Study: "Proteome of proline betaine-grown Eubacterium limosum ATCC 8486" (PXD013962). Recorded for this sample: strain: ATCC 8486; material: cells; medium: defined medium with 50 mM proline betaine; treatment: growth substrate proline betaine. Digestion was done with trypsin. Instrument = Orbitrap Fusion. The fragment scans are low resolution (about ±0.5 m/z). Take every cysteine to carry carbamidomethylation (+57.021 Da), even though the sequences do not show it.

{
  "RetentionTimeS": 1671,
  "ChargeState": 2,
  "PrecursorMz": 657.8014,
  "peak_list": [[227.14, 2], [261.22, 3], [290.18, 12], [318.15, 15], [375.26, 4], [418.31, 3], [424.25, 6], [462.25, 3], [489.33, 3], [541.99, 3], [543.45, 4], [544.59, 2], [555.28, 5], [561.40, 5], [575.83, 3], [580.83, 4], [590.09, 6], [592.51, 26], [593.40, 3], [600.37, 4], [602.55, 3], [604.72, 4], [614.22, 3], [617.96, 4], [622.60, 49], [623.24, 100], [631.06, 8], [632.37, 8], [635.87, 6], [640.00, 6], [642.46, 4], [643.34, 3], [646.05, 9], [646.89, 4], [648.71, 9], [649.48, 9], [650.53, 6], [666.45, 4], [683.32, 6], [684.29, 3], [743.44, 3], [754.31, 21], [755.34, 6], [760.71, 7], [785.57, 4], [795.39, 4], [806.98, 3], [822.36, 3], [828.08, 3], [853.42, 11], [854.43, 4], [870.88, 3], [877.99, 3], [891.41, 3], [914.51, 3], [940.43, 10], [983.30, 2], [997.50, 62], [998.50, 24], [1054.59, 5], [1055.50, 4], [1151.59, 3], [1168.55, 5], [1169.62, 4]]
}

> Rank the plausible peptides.
MWGSVAQMYNK
Assignment confidence: almost certain

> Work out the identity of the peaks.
[(261.22, "y2+"), (290.18, "a2+"), (318.15, "b2+"), (375.26, "b3+"), (424.25, "y3+"), (462.25, "b4+"), (555.28, "y4+"), (561.40, "b5+"), (592.51, "y10++"), (614.22, "b6-H2O+"), (632.37, "b6+"), (648.71, "prec-H2O++"), (683.32, "y5+"), (684.29, "y5+ 13C"), (754.31, "y6+"), (755.34, "y6+ 13C"), (853.42, "y7+"), (854.43, "y7+ 13C"), (891.41, "b8+"), (940.43, "y8+"), (997.50, "y9+"), (998.50, "y9+ 13C"), (1054.59, "b9+"), (1055.50, "b9+ 13C"), (1168.55, "b10+")]

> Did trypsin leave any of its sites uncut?
Count: 0.